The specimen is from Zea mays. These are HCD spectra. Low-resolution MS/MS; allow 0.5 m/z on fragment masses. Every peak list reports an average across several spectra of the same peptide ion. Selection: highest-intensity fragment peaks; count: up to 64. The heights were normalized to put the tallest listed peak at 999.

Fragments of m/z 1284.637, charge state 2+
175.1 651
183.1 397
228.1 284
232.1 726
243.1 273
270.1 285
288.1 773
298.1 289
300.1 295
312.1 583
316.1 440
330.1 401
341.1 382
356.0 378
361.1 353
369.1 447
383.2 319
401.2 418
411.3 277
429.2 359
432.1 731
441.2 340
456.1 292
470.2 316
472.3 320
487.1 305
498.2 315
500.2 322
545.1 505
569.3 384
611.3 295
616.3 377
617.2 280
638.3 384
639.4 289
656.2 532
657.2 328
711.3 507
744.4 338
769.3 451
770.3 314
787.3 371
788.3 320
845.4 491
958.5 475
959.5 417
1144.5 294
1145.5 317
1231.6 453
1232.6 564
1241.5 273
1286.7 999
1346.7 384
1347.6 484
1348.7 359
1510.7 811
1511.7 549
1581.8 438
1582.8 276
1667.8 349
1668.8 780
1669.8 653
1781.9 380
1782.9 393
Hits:
1. ISEVASSLISAYDSGELTQ[+0.9840]ALAEGR, 0.99
Elemental formula: C109H178N28O43
Theoretical neutral mass: 2567.2603 Da
Bonds covered: 15 of 24
Peak annotations:
| m/z | ion |
|---|---|
| 175.1 | y1 |
| 232.1 | y2 |
| 361.1 | y3 |
| 432.1 | y4 |
| 616.3 | y6 |
| 1145.5 | y11 |
| 1232.6 | y12 |
| 1347.6 | y13 |
| 1510.7 | y14 |
| 1581.8 | y15 |
| 1668.8 | y16 |
| 1781.9 | y17 |
| 330.1 | b3 |
| 429.2 | b4 |
| 500.2 | b5 |
| 787.3 | b8 |
| 183.1 | b2-H2O |
| 312.1 | b3-H2O |
| 411.3 | b4-H2O |
| 569.3 | b6-H2O |
| 656.2 | b7-H2O |
| 401.2 | a4 |
| 1348.7 | y13 isotope |
| 1511.7 | y14 isotope |
| 1582.8 | y15 isotope |
| 1669.8 | y16 isotope |
| 1782.9 | y17 isotope |